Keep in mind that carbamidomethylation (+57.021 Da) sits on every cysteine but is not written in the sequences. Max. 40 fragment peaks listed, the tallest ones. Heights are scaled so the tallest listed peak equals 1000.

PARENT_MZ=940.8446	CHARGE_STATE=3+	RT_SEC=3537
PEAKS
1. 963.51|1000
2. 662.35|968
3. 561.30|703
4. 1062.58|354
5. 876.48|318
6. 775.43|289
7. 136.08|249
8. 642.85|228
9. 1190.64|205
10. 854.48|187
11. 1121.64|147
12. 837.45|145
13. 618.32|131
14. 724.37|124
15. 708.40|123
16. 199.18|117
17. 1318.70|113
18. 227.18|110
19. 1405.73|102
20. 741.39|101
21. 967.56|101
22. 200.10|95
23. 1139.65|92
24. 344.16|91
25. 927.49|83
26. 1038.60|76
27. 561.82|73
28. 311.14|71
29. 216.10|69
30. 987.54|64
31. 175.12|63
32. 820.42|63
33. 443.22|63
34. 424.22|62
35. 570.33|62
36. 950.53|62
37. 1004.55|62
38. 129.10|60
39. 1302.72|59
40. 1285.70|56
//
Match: LIANSQNILATYLSGAQVSTITPTSTR - 0.99
Mods: none | Theoretical neutral mass: 2819.5029 Da | Error: +3.2 ppm | Cleavages seen: 17 of 26 | Taxon: Homo sapiens | Residues the ladder does not order: A3-N7, G15-A16, P23-T26
Peak annotations: 175.12 is y1; 561.30 is y5; 662.35 is y6; 775.43 is y7; 876.48 is y8; 963.51 is y9; 1062.58 is y10; 1190.64 is y11; 1318.70 is y13; 1405.73 is y14; 927.49 is y18(2+); 227.18 is b2; 741.39 is b7; 854.48 is b8; 967.56 is b9; 1038.60 is b10; 1139.65 is b11; 1302.72 is b12; 724.37 is b7-NH3; 837.45 is b8-NH3; 950.53 is b9-NH3; 1121.64 is b11-H2O; 199.18 is a2; 200.10 is int AQ; 216.10 is int SQ; 344.16 is int SGAQ; 443.22 is int SQNI; 136.08 is Imm-Y

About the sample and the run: The sample was prepared from Homo sapiens. Fragmentation was done with HCD.